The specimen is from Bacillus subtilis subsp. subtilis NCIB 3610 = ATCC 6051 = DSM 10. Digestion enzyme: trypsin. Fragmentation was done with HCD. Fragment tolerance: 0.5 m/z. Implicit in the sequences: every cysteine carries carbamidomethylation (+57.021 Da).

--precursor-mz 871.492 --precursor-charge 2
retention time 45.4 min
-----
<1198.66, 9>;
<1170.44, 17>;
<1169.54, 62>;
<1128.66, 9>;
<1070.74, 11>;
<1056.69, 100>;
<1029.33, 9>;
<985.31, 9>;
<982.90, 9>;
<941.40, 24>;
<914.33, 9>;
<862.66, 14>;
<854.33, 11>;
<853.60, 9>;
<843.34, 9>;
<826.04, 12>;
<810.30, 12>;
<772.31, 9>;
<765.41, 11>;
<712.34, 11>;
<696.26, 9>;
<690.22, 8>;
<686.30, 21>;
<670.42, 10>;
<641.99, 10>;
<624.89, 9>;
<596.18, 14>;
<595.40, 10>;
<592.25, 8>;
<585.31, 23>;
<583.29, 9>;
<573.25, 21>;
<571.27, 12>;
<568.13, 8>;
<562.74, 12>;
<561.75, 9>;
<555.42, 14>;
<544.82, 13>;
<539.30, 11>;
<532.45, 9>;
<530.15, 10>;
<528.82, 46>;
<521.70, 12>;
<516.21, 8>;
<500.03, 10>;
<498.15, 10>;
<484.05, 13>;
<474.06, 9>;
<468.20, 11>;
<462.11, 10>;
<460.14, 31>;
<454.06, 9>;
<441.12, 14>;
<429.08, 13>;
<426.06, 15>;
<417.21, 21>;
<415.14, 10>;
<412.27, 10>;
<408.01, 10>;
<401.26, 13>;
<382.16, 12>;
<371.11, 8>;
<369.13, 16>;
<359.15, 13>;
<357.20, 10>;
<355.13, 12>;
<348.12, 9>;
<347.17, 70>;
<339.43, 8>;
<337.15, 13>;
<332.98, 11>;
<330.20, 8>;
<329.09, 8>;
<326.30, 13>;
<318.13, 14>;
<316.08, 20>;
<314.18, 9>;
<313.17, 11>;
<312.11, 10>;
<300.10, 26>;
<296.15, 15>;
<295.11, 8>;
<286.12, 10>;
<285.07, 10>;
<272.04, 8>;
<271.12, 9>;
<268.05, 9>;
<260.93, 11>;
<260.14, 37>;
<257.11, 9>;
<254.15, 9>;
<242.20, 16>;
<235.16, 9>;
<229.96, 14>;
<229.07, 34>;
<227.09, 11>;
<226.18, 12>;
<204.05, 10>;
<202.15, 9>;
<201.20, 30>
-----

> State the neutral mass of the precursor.
1740.969 Da, which is the difference m/z − 1.00728 multiplied by 2.

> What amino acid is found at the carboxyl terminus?
K (lysine).

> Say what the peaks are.
260.14 → y2 +LK
347.17 → y3 +S
460.14 → y4 +L
573.25 → y5 +L
686.30 → y6 +L
369.13 → b3 +VIR
484.05 → b4 +D
583.29 → b5 +V
712.34 → b6 +E
941.40 → b8 +ND
1056.69 → b9 +D
528.82 → b9(2+)
1169.54 → b10 +L
862.66 → precursor-H2O(2+)
1170.44 → b10 iso1

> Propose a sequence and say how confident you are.
VIRDVENDDLLLSLK
Estimated probability: 99%

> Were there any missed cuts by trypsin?
Total missed: 1 (after R3).

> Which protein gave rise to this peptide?
Flagellar motor switch protein FliG (fliG, P23448), residues 255 to 269.

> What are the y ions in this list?
y2, y3, y4, y5 and y6.

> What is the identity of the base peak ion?
m/z 1056.69: b9, the first 9 residues (VIRDVENDD), charge 1+.